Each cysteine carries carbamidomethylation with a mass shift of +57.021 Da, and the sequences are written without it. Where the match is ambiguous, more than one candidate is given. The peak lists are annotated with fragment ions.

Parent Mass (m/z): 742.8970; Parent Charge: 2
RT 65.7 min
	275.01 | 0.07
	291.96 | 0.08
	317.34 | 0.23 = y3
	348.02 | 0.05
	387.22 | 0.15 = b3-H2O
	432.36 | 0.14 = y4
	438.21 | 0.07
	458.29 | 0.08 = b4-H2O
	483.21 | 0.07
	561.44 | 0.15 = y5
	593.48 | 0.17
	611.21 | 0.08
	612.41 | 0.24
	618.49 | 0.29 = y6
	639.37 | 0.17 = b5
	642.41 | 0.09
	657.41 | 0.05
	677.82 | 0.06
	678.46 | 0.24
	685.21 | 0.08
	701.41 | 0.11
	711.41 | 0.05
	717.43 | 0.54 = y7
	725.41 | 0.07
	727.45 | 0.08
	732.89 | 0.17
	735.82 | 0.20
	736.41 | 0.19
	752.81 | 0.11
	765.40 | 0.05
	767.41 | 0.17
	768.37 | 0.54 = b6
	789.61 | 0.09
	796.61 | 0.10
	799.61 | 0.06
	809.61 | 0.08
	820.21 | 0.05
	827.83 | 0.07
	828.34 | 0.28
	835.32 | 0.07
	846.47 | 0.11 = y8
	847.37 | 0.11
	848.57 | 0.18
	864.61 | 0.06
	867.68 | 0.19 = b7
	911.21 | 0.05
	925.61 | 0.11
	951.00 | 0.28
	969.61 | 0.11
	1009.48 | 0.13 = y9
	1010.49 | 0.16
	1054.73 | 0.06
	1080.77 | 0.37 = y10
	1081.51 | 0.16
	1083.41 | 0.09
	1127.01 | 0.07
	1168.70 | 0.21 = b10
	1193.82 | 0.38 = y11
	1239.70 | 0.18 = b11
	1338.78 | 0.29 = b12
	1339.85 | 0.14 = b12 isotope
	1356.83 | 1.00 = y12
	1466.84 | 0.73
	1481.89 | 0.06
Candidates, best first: {"KYIAYEVGEDAVK": "very strong"}
Elemental formula: C68H105N15O22
Theoretical neutral mass: 1483.7559 Da
Explained intensity: 49%
Protein match: Uncharacterized protein (dnm_085790, A0A975BWI1)
Species: Desulfonema magnum
Stretches of unproven order: none

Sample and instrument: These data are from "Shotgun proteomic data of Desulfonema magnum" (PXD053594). The sample derives from Desulfonema magnum str. Montpellier. The sample: material: cells; medium: benzoate; extract: whole-cell lysate, in-solution tryptic digest (shotgun). Digestion protease: trypsin. Instrument for these spectra: Bruker Daltonics amaZon series. Fragments were measured at unit resolution, so match them within 0.5 m/z.